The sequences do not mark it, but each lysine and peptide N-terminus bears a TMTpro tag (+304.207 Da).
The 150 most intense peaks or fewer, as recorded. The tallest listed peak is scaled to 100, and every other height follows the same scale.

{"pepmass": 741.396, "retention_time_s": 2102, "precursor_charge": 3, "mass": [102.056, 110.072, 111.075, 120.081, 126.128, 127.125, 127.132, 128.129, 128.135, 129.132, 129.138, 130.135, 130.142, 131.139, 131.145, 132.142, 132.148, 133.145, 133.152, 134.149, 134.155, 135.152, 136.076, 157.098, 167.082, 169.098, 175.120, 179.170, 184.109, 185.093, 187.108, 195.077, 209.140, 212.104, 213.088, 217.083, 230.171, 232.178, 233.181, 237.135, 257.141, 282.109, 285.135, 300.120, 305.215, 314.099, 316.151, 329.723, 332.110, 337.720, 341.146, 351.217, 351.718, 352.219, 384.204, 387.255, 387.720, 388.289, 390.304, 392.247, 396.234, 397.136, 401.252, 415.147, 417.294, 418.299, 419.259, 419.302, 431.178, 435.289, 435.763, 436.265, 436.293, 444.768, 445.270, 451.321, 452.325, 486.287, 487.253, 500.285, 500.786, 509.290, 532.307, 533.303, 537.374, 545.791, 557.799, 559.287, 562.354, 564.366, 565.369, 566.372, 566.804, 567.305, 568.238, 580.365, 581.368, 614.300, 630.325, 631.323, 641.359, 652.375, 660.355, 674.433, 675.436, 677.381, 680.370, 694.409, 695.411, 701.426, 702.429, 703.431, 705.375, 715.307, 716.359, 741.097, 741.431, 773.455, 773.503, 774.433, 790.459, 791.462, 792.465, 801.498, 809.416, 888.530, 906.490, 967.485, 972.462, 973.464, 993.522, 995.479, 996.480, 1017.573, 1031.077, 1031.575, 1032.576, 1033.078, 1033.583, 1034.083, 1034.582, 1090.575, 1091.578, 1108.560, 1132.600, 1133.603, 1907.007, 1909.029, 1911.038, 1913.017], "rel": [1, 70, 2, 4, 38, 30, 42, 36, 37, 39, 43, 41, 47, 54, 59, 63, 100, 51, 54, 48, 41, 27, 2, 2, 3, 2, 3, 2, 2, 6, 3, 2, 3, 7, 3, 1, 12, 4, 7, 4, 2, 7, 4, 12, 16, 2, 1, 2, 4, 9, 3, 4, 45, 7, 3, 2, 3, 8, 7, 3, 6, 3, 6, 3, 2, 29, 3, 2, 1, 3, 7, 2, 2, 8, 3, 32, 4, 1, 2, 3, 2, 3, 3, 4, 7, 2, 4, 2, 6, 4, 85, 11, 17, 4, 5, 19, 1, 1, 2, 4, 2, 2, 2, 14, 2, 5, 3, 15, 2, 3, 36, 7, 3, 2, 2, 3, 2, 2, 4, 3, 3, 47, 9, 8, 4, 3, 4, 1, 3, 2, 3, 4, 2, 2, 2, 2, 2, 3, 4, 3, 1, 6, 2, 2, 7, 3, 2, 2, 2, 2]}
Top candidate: LFHVSEDPSDPNEK - near certain, 99%
Bonds covered: 13 of 13
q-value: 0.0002
Organism: Mus musculus
Measured neutral mass: 2221.166 Da
Fragment assignments: 132.148 [reporter], 565.369 [b2], 110.072 [imm(H)], 132.142 [reporter], 131.145 [reporter], 133.152 [reporter], 131.139 [reporter], 133.145 [reporter], 134.149 [reporter], 130.142 [reporter], 791.462 [y4], 351.718 [b3++], 129.138 [reporter], 127.132 [reporter], 130.135 [reporter], 134.155 [reporter], 129.132 [reporter], 126.128 [reporter], 128.135 [reporter], 702.429 [b3], 128.129 [reporter], 451.321 [y1], 127.125 [reporter], 418.299 [b1], 135.152 [reporter], 580.365 [y2], 566.804 [b7++], 305.215 [cleaved tag], 694.409 [y3], 674.433 [a3], 300.120 [int(DPS)], 566.372 [b2 isotope], 792.465 [y4 isotope], 801.498 [b4], 444.768 [b5++], 212.104 [int(PN)], 282.109 [int(DPS-H2O)], 435.763 [b5-H2O++], 1132.600 [b7], 390.304 [a1], 352.219 [b3++ isotope], 537.374 [a2], 703.431 [b3 isotope], 401.252 [b4++], 396.234 [y4++], 562.354 [y2-H2O], 1090.575 [y7], 185.093 [int(PS)], 677.381 [y3-NH3], 567.305 [b7++ isotope], 120.081 [imm(F)], 773.503 [a4], 332.110 [int(SED)], 906.490 [y5], 285.135 [int(FH)], 237.135 [int(HV)], 452.325 [y1 isotope], 557.799 [b7-H2O++], 167.082 [int(PS-H2O)], 509.290 [b6++], 500.285 [b6-H2O++], 1133.603 [b7 isotope], 384.204 [int(FHV)], 387.720 [y4-NH3++], 774.433 [y4-NH3], 415.147 [int(DPSD)], 341.146 [int(PNE)], 993.522 [y6], 209.140 [int(HV-CO)], 187.108 [int(VS)], 392.247 [b4-H2O++], 213.088 [int(DP)], 888.530 [b5], 445.270 [b5++ isotope], 1017.573 [b6], 419.302 [b1 isotope], 436.265 [b5-H2O++ isotope], 773.455 [y4-H2O], 675.436 [a3 isotope], 695.411 [y3 isotope], 716.359 [b10++], 111.075 [imm(H) isotope], 500.786 [b6-H2O++ isotope], 257.141 [int(FH-CO)], 1091.578 [y7 isotope], 184.109 [int(PN-CO)], 545.791 [y7++], 157.098 [int(PS-CO)], 314.099 [int(SED-H2O)], 169.098 [int(VS-H2O)], 431.178 [int(VSED)], 102.056 [imm(E)], 316.151 [int(VSE)], 581.368 [y2 isotope], 217.083 [int(SE)]

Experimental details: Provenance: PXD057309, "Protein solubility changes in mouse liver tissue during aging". The biological material was derived from Mus musculus. Experimental condition: run type: fraction series; material: liver; fraction: 40. The digesting enzyme was trypsin. The fragmentation method was HCD, and the measurements were made on Orbitrap Exploris 480.